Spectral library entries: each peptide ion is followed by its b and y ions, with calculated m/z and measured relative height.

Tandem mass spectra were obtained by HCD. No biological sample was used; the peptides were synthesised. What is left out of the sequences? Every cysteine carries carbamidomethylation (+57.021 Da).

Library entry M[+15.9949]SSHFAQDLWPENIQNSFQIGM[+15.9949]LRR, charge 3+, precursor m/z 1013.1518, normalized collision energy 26
235.075:31.79 <b2>
324.684:14.43 <y5++>
459.166:67.77 <b4>
606.234:65.48 <b5>
619.327:23.61 <y10++>
677.271:40.33 <b6>
796.920:35.67 <y13++>
805.330:26.05 <b7>
909.968:92.43 <y15++>
920.357:41.53 <b8>
1003.007:67.72 <y16++>
1033.441:31.62 <b9>
1059.549:94.92 <y17++>
1117.063:49.19 <y18++>
1181.092:50.34 <y19++>
1216.611:100.00 <y20++>
1219.520:37.52 <b10>
1290.145:92.58 <y21++>

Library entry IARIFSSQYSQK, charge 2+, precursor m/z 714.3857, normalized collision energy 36
147.113:38.99 <y1>
185.128:4.77 <b2>
275.171:13.73 <y2>
341.230:21.78 <b3>
362.203:31.71 <y3>
452.256:3.61 <b8++>
454.314:3.95 <b4>
525.267:11.05 <y4>
601.382:16.00 <b5>
688.414:13.20 <b6>
775.446:22.01 <b7>
827.389:5.23 <y7>
903.505:100.00 <b8>
974.458:11.79 <y8>
1066.568:33.11 <b9>
1153.600:28.61 <b10>
1281.659:14.11 <b11>

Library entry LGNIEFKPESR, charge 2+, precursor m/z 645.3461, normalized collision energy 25
171.113:3.24 <b2>
175.119:5.40 <y1>
262.151:58.30 <y2>
285.156:59.13 <b3>
391.194:2.78 <y3>
398.240:18.47 <b4>
446.730:4.58 <y7++>
488.246:100.00 <y4>
503.272:23.49 <y8++>
527.282:21.04 <b5>
560.293:56.05 <y9++>
588.804:59.33 <y10++>
616.341:40.19 <y5>
674.351:17.80 <b6>
763.410:77.49 <y6>
802.446:17.07 <b7>
892.452:91.80 <y7>
1005.536:10.93 <y8>
1028.541:34.45 <b9>
1115.573:2.90 <b10>
1119.579:2.96 <y9>
1176.601:2.10 <y10>

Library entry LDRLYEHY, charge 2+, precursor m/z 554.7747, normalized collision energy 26
182.081:9.83 <y1>
229.118:1.44 <b2>
319.140:22.06 <y2>
385.219:3.00 <b3>
395.708:1.15 <b6++>
440.719:19.13 <y6++>
448.183:3.97 <y3>
464.238:100.00 <b7++>
498.233:1.82 <y7++>
498.303:1.80 <b4>
611.246:1.84 <y4>
661.367:8.89 <b5>
724.330:2.43 <y5>
790.409:61.08 <b6>
927.468:14.07 <b7>
995.458:1.90 <y7>